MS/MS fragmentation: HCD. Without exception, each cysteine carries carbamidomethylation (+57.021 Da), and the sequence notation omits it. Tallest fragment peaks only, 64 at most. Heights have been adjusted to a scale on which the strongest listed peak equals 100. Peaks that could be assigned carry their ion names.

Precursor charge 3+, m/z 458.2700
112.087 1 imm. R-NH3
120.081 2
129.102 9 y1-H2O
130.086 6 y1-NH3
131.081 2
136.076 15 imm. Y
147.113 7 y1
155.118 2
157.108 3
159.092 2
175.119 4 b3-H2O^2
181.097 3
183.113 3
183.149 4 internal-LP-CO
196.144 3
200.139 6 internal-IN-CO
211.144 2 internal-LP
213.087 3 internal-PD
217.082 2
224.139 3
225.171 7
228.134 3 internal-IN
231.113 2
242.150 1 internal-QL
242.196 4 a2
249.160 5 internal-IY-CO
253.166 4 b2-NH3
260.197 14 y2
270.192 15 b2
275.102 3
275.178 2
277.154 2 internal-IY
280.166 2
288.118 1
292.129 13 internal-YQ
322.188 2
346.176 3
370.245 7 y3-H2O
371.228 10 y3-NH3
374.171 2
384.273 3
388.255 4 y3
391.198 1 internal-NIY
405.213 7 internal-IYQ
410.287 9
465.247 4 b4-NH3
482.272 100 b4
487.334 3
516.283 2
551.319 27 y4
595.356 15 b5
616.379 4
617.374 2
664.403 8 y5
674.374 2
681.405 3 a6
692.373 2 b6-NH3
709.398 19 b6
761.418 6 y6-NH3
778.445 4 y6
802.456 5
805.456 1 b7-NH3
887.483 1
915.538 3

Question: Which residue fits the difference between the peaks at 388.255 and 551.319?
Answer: The observed gap, 163.064, agrees with the residue mass of tyrosine (Y), 163.063.

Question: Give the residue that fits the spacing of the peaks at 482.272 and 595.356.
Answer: The two peaks differ by 113.084; this matches leucine or isoleucine (L/I), residue mass 113.084.

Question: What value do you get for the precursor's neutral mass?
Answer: 1371.788 Da, the result of (m/z minus 1.00728) times 3.

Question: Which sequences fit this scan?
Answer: RLPDINIYQLK - 0.99

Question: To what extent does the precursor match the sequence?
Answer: theoretical_mz=458.2698; error=+0.5 ppm.

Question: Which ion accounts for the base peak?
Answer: The peak at m/z 482.272 comes from b4, that is, the first 4 residues (RLPD), charge 1+.